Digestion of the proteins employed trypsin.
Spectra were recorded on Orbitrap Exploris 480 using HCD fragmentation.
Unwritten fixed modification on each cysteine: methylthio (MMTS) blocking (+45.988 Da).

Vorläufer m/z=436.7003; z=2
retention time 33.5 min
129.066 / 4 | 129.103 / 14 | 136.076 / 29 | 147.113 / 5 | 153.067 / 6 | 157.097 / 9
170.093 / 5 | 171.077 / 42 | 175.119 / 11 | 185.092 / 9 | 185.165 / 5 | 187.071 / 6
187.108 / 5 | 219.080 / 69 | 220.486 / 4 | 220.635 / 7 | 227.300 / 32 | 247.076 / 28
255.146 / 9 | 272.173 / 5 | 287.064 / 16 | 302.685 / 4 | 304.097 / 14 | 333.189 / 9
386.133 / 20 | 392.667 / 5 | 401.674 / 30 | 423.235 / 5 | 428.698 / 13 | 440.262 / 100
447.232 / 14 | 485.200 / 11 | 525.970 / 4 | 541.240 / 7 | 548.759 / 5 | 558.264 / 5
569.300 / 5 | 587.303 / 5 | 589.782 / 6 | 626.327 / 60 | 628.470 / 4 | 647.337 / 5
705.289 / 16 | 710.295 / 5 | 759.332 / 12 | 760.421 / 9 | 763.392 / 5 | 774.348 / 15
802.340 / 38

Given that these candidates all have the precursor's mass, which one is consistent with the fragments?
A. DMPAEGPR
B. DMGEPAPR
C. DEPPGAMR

Choice B, DMGEPAPR. The number of matched b and y ions is 4 for A, 8 for B and 1 for C.

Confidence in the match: very strong
Labelled peaks:
y1+ 175.119
y2+ 272.173
y4+ 440.262
y4++ 220.635
y5+ 569.300
y6+ 626.327
b2+ 247.076
b3+ 304.097
y2-NH3+ 255.146
y4-NH3+ 423.235
a2+ 219.080
int(GE) 187.071